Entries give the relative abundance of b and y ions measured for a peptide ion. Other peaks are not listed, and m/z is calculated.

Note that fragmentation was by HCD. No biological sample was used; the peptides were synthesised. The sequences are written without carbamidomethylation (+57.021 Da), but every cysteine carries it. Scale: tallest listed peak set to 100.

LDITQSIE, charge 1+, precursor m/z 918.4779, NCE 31
• (148.0604,30) (y1+)
• (229.1183,71) (b2+)
• (261.1445,25) (y2+)
• (342.2024,73) (b3+)
• (348.1765,13) (y3+)
• (443.2500,100) (b4+)
• (476.2351,22) (y4+)
• (571.3086,28) (b5+)
• (658.3406,41) (b6+)

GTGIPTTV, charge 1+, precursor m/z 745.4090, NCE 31
• (159.0764,3) (b2+)
• (216.0979,6) (b3+)
• (219.1339,27) (y2+)
• (320.1816,9) (y3+)
• (329.1819,17) (b4+)
• (417.2344,100) (y4+)
• (426.2347,6) (b5+)
• (527.2824,11) (b6+)
• (628.3301,9) (b7+)

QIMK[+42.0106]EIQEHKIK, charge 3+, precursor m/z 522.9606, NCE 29
• (147.1128,17) (y1+)
• (242.1499,9) (b2+)
• (260.1969,10) (y2+)
• (263.1790,6) (y4++)
• (373.1904,4) (b3+)
• (388.2918,7) (y3+)
• (391.7296,5) (y6++)
• (448.2716,14) (y7++)
• (512.7929,42) (y8++)
• (525.3508,11) (y4+)
• (597.8457,72) (y9++)
• (654.3425,26) (b10++)
• (663.3659,100) (y10++)
• (672.3385,3) (b5+)
• (710.8845,7) (b11++)
• (719.9080,8) (y11++)
• (782.4519,17) (y6+)
• (895.5359,9) (y7+)
• (1024.5786,11) (y8+)
• (1179.5826,1) (b9+)

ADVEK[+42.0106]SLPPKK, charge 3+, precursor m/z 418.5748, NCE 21
• (147.1128,5) (y1+)
• (187.0713,24) (b2+)
• (235.1603,10) (y4++)
• (286.1397,3) (b3+)
• (372.2605,8) (y3+)
• (415.1823,2) (b4+)
• (420.2711,15) (y7++)
• (469.3133,59) (y4+)
• (484.7924,30) (y8++)
• (534.3266,100) (y9++)
• (582.3973,3) (y5+)
• (585.2878,3) (b5+)
• (591.8401,57) (y10++)
• (669.4294,10) (y6+)
• (672.3199,9) (b6+)
• (839.5349,5) (y7+)
• (968.5775,3) (y8+)

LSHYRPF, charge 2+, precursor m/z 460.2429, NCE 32
• (201.1234,5) (b2+)
• (263.1390,14) (y2+)
• (338.1823,6) (b3+)
• (360.1848,100) (y5++)
• (403.7008,50) (y6++)
• (419.2401,11) (y3+)
• (582.3035,76) (y4+)
• (657.3467,3) (b5+)
• (719.3624,23) (y5+)
• (806.3944,17) (y6+)

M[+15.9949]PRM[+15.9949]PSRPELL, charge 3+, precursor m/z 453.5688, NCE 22
• (132.1019,22) (y1+)
• (245.1860,3) (y2+)
• (274.6196,4) (b4++)
• (444.7126,2) (b7++)
• (557.7603,40) (b9++)
• (606.3319,6) (y10++)
• (614.3022,100) (b10++)
• (811.4672,3) (y7+)

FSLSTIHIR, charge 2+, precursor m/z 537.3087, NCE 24
• (175.1190,11) (y1+)
• (235.1077,36) (b2+)
• (288.2030,13) (y2+)
• (320.2005,3) (y5++)
• (348.1918,4) (b3+)
• (363.7165,12) (y6++)
• (420.2585,66) (y7++)
• (425.2619,30) (y3+)
• (435.2238,7) (b4+)
• (463.7745,43) (y8++)
• (536.2715,2) (b5+)
• (538.3460,27) (y4+)
• (639.3937,41) (y5+)
• (649.3555,2) (b6+)
• (726.4257,100) (y6+)
• (786.4145,7) (b7+)
• (839.5098,54) (y7+)
• (899.4985,7) (b8+)
• (926.5418,21) (y8+)

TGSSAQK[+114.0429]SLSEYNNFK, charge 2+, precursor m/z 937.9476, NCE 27
• (147.1128,4) (y1+)
• (159.0764,4) (b2+)
• (246.1084,4) (b3+)
• (294.1812,14) (y2+)
• (404.1776,6) (b5+)
• (408.2242,14) (y3+)
• (522.2671,17) (y4+)
• (532.2361,15) (b6+)
• (672.3331,5) (y10++)
• (685.3304,25) (y5+)
• (734.3392,3) (b13++)
• (736.3624,11) (y11++)
• (771.8810,13) (y12++)
• (774.3741,35) (b7+)
• (791.3606,5) (b14++)
• (814.3730,21) (y6+)
• (815.3970,13) (y13++)
• (858.9130,12) (y14++)
• (861.4061,9) (b8+)
• (864.8948,6) (b15++)
• (887.4238,7) (y15++)
• (901.4050,65) (y7+)
• (974.4902,15) (b9+)
• (1014.4891,32) (y8+)
• (1061.5222,8) (b10+)
• (1101.5211,100) (y9+)
• (1190.5648,6) (b11+)
• (1343.6591,43) (y10+)
• (1353.6281,8) (b12+)
• (1467.6710,7) (b13+)
• (1471.7175,15) (y11+)
• (1542.7546,5) (y12+)

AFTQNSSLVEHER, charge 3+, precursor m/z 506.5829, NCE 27
• (175.1190,4) (y1+)
• (219.1128,35) (b2+)
• (221.1139,2) (y3++)
• (285.6352,2) (y4++)
• (304.1616,5) (y2+)
• (320.1605,6) (b3+)
• (335.1694,7) (y5++)
• (391.7114,4) (y6++)
• (435.2274,5) (y7++)
• (441.2205,14) (y3+)
• (478.7434,12) (y8++)
• (535.7649,41) (y9++)
• (570.2631,24) (y4+)
• (599.7942,22) (y10++)
• (650.3180,100) (y11++)
• (669.3315,16) (y5+)
• (723.8522,5) (y12++)
• (782.4155,5) (y6+)
• (869.4476,5) (y7+)
• (956.4796,5) (y8+)
• (1070.5225,11) (y9+)

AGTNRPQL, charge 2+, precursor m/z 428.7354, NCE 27
• (129.0659,28) (b2+)
• (132.1019,38) (y1+)
• (230.1135,11) (b3+)
• (250.6324,3) (b5++)
• (260.1605,6) (y2+)
• (299.1588,11) (b6++)
• (357.2133,36) (y3+)
• (363.1881,24) (b7++)
• (364.7061,11) (y6++)
• (393.2169,5) (y7++)
• (500.2576,28) (b5+)
• (513.3143,29) (y4+)
• (597.3104,16) (b6+)
• (627.3573,100) (y5+)
• (725.3689,30) (b7+)
• (728.4050,71) (y6+)
• (785.4265,71) (y7+)

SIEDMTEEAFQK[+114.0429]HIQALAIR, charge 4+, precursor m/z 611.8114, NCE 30
• (175.1190,13) (y1+)
• (201.1234,65) (b2+)
• (288.2030,5) (y2+)
• (359.2401,8) (y3+)
• (445.1929,3) (b4+)
• (461.2851,11) (y8++)
• (472.3242,6) (y4+)
• (480.2808,9) (y11+++)
• (543.3613,12) (y5+)
• (582.3540,23) (y9++)
• (623.6708,20) (y15+++)
• (646.3833,16) (y10++)
• (667.3509,21) (y16+++)
• (671.4199,31) (y6+)
• (705.6932,16) (y17+++)
• (719.9175,73) (y11++)
• (748.7075,33) (y18+++)
• (755.4361,100) (y12++)
• (784.5040,16) (y7+)
• (819.9573,81) (y13++)
• (884.4786,61) (y14++)
• (921.5629,19) (y8+)
• (935.0025,71) (y15++)
• (1000.5228,17) (y16++)

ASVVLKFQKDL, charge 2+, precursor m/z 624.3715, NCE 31
• (132.1019,5) (y1+)
• (159.0764,30) (b2+)
• (247.1288,21) (y2+)
• (258.1448,83) (b3+)
• (357.2133,55) (b4+)
• (375.2238,38) (y3+)
• (446.2686,11) (y7++)
• (470.2973,16) (b5+)
• (495.8028,28) (y8++)
• (503.2824,16) (y4+)
• (545.3370,37) (y9++)
• (558.8242,66) (b10++)
• (588.8530,28) (y10++)
• (650.3508,38) (y5+)
• (745.4607,16) (b7+)
• (778.4457,70) (y6+)
• (873.5193,28) (b8+)
• (891.5298,100) (y7+)
• (990.5983,64) (y8+)
• (1089.6666,13) (y9+)

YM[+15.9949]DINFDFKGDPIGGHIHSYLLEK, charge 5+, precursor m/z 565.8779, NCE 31
• (147.1128,19) (y1+)
• (276.1554,12) (y2+)
• (311.1060,18) (b2+)
• (389.2395,10) (y3+)
• (418.5594,3) (y11+++)
• (426.1329,21) (b3+)
• (445.2425,4) (y7++)
• (488.6050,8) (y13+++)
• (501.7846,3) (y8++)
• (539.2170,10) (b4+)
• (570.3140,11) (y9++)
• (588.6528,4) (y16+++)
• (598.8248,7) (y10++)
• (627.3355,100) (y11++)
• (637.6756,4) (y17+++)
• (653.2599,9) (b5+)
• (665.3868,5) (y5+)
• (676.0179,4) (y18+++)
• (681.7872,32) (b11++)
• (683.8775,10) (y12++)
• (725.0407,4) (y19+++)
• (730.3135,3) (b12++)
• (732.4039,18) (y13++)
• (763.0551,6) (y20+++)
• (818.4281,9) (y15++)
• (882.4756,2) (y16++)
• (889.4778,23) (y7+)
• (915.3553,3) (b7+)
• (1002.5618,8) (y8+)
• (1013.5233,1) (y18++)
• (1062.4237,1) (b8+)
• (1253.6637,2) (y11+)
• (1362.5671,1) (b11+)